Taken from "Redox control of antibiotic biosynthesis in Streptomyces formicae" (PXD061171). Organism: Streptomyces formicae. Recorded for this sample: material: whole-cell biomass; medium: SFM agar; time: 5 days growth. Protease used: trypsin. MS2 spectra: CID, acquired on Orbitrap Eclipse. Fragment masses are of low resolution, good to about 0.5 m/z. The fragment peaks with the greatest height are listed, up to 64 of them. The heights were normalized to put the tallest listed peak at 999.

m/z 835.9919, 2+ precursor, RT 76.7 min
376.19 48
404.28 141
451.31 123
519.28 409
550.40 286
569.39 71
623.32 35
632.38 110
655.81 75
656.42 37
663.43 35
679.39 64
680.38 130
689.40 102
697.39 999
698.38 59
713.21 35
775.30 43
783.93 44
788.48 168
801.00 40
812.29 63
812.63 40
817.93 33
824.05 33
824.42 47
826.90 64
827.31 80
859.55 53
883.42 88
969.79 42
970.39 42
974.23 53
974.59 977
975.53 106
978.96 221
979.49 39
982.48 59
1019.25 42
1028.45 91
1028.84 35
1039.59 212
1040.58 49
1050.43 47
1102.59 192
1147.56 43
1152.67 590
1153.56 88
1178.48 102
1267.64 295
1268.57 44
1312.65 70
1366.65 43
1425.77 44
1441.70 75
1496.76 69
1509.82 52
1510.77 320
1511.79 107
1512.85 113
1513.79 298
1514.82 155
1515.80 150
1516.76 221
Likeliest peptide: (tmtpro)-VDLGVADQPILAR [very high]
Modified residues: a TMTpro tag on the N-terminus; Precursor mass error: +0.3 ppm; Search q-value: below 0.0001; Protein: DUF124 domain-containing protein (KY5_5316, A0A291QFS8); Residues: 386-398; Species: Streptomyces formicae; Measured neutral mass: 1669.969 Da; Residues whose order the peaks leave open: P9-I10
Annotated peaks:
m/z 376.19: a1
m/z 404.28: b1
m/z 519.28: b2
m/z 569.39: y5
m/z 632.38: b3
m/z 679.39: y6-H2O
m/z 680.38: y6-NH3
m/z 689.40: b4
m/z 697.39: y6
m/z 698.38: y6 M+1
m/z 788.48: b5
m/z 827.31: precursor-H2O++
m/z 859.55: b6
m/z 883.42: y8
m/z 974.59: b7
m/z 975.53: b7 M+1
m/z 982.48: y9
m/z 1039.59: y10
m/z 1040.58: y10 M+1
m/z 1102.59: b8
m/z 1152.67: y11
m/z 1153.56: y11 M+1
m/z 1267.64: y12
m/z 1268.57: y12 M+1
m/z 1312.65: b10
m/z 1425.77: b11
m/z 1496.76: b12